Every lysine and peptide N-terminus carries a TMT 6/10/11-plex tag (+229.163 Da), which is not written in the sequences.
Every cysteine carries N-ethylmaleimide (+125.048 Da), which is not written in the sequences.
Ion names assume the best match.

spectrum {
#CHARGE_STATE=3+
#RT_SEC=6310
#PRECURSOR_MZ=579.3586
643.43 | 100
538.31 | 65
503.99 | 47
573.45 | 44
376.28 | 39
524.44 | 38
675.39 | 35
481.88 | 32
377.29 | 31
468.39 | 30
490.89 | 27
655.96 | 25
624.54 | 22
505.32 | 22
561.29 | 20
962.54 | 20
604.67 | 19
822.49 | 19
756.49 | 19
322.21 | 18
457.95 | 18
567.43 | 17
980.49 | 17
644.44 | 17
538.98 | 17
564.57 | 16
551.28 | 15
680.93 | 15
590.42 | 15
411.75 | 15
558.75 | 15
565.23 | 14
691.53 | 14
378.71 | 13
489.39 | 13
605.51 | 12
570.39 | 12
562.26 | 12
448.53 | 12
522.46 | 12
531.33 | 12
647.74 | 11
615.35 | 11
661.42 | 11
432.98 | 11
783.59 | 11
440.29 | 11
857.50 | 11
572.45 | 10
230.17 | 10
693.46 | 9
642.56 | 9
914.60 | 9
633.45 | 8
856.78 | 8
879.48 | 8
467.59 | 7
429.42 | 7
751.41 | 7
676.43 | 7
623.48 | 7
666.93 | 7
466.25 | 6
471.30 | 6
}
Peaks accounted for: no ion series assigned
Proposed peptides: unknown
Precursor neutral mass: 1735.054 Da

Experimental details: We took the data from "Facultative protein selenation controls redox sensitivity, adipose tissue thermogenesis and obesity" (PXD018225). The sample derives from Mus musculus. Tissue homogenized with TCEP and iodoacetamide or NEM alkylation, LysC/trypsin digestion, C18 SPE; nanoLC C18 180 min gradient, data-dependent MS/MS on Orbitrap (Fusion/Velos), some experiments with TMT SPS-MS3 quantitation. The peptides result from digestion with trypsin. Tandem mass spectra were obtained on LTQ Orbitrap Velos by means of CID fragmentation. Fragment masses are of low resolution, good to about 0.5 m/z.